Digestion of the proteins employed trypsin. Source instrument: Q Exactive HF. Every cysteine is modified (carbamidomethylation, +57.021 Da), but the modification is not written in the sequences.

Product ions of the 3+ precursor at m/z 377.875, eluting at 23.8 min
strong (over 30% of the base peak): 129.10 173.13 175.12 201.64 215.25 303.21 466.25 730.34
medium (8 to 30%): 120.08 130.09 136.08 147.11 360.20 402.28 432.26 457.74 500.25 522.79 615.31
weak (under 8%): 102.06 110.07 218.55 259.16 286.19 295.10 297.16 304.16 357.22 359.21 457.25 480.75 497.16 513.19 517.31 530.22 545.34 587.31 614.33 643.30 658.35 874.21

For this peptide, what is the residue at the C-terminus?
Arginine, R.

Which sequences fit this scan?
1. SIREEDVKR - 99%

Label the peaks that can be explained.
102.06  immonium E
173.13  a2
175.12  y1
201.64  y3^2
259.16  y4^2
286.19  y2-17
303.21  y2
357.22  b3
402.28  y3
457.25  y7-18^2
457.74  y7-17^2
466.25  y7^2
517.31  y4
522.79  y8^2
530.22  int(REED)
587.31  a5
615.31  b5
730.34  b6